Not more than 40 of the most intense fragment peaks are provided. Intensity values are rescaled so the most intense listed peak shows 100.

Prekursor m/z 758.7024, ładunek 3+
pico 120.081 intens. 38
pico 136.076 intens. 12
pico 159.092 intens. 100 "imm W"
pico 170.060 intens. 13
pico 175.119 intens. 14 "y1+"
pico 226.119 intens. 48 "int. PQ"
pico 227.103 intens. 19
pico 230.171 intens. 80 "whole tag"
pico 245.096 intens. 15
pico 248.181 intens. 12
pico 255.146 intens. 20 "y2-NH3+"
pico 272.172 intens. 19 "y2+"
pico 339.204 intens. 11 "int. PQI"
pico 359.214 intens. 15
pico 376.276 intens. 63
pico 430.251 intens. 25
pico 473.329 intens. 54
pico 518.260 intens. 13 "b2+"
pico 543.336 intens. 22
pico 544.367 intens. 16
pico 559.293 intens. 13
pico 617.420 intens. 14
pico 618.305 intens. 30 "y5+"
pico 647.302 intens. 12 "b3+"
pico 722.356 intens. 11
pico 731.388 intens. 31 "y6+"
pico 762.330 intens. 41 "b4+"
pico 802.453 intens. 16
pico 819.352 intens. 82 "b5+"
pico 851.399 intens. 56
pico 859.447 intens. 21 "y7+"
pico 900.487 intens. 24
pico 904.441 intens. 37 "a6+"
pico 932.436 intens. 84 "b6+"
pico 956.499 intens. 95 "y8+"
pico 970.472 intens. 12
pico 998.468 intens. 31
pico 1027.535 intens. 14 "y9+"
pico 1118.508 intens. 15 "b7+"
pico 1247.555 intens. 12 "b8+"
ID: (+229.16)-C(+57.02)QEN(+0.98)GLWEAPQISC(+57.02)VPR
Probability correct: 99%
Molecular formula: C94[13C]4H153N26[15N]O31S2
Error: +3.6 ppm
Backbone bonds with an ion: 13 of 16
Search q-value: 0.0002
Stretches of unproven order: C1-Q2, S13-V15

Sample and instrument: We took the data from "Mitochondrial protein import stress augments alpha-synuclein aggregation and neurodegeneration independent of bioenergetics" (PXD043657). Organism: Mus musculus. Sample conditions: material: spinal cord, Triton X-100 insoluble fraction; extract: 0.5% Triton X-100 insoluble fraction. Protease: trypsin. Measured on Orbitrap Fusion Lumos.